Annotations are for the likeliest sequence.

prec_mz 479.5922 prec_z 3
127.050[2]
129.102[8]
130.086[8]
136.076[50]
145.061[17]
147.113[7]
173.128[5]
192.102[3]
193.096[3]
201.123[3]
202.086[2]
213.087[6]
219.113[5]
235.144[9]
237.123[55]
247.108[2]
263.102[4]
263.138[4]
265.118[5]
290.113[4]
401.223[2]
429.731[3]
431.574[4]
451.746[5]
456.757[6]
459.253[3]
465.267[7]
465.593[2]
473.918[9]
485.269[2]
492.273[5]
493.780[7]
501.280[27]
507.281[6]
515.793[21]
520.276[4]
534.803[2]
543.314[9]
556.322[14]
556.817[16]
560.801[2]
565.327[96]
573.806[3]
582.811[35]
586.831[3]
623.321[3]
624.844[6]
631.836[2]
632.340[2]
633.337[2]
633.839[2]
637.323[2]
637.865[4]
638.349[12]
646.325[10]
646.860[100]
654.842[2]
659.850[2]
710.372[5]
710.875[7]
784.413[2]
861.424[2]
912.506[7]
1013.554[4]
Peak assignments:
m/z 147.113: y1
m/z 520.276: y4
m/z 465.267: y7++
m/z 515.793: y8++
m/z 565.327: y9++
m/z 646.860: y10++
m/z 431.574: y10+++
m/z 145.061: b1
m/z 459.253: b7++
m/z 129.102: y1-H2O
m/z 130.086: y1-NH3
m/z 912.506: y7-NH3
m/z 456.757: y7-NH3++
m/z 1013.554: y8-NH3
m/z 507.281: y8-NH3++
m/z 556.322: y9-H2O++
m/z 556.817: y9-NH3++
m/z 638.349: y10-NH3++
m/z 290.113: b2-H2O
m/z 637.323: b10-NH3++
m/z 473.918: parent-NH3+++
m/z 173.128: internal VT-CO
m/z 201.123: internal VT
m/z 235.144: internal YV-CO
m/z 263.138: internal YV
m/z 136.076: imm(Y)
Ranking:
  [Carbamyl]-TYVTPRRPFEK | 90%
Molecular formula: C65H101N19O18
Precursor mass error: -1.7 ppm
Backbone bonds with an ion: 6 of 10
Protein match: Small ribosomal subunit protein uS4 (LOC113502023, A0A7E5WFJ6)
Order not shown by the fragments: P5-R7, P8-E10

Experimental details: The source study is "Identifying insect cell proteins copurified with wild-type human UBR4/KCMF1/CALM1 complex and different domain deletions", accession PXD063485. Sampled organism(s): Trichoplusia ni. The sample: strain: High Five cells; material: purified recombinant human UBR4/KCMF1/CALM1 complex with copurified insect proteins; extract: HisTrap affinity and size-exclusion purification. Protease used: trypsin. Mass spectrometer Orbitrap Exploris 480, fragmentation HCD.